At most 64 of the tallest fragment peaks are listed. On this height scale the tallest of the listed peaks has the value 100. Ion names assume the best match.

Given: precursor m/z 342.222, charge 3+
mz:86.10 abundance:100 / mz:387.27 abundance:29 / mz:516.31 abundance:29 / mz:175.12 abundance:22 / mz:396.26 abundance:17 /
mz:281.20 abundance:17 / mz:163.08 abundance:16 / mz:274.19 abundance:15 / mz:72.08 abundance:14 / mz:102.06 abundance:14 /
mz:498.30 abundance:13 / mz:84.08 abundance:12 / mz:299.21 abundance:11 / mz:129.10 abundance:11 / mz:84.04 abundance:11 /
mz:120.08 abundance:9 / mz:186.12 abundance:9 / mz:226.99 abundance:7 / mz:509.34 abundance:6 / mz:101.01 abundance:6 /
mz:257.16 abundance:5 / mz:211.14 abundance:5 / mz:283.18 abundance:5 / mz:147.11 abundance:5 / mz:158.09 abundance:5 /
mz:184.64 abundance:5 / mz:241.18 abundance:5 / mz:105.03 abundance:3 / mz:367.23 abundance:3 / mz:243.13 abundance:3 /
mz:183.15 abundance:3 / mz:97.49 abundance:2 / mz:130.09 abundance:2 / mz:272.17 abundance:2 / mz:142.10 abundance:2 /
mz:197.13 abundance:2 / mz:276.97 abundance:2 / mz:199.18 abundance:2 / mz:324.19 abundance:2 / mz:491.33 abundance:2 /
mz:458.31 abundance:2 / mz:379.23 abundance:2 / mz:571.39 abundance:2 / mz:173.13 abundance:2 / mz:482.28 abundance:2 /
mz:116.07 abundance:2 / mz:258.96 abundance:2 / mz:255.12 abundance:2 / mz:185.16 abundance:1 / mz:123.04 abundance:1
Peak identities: y1 at 175.12, y2 at 274.19, y3 at 387.27, y4 at 516.31, b2 at 186.12, b3 at 299.21, b4 at 396.26, b5 at 509.34, y1-NH3 at 158.09, y2-NH3 at 257.16, y4-H2O at 498.30, b3-H2O at 281.20, b4-NH3 at 379.23, b5-H2O at 491.33, b7-H2O++ at 367.23, internal LP-CO at 183.15, internal LP at 211.14, internal IE at 243.13, Imm-V at 72.08, Imm-E-H2O at 84.04, Imm-K-NH3 at 84.08, Imm-L/I at 86.10, Imm-E at 102.06
Match: GKLPIELVR (confidence 0.99)
Modified residues: none
Calculated monoisotopic mass: 1023.6441 Da
Share of listed intensity explained: 77%
Cleavages seen: 7 of 8
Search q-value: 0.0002
Source protein: Oxysterol-binding protein homolog 1 (SWH1, P35845)
Position in protein: 230-238
Taxon: Saccharomyces cerevisiae
Observed mass: 1023.644 Da
Residues whose order the peaks leave open: G1-K2

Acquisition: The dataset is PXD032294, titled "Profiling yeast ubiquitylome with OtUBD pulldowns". Sample organism: Saccharomyces cerevisiae. The peptides come from proteins digested with trypsin. MS instrument: Q Exactive.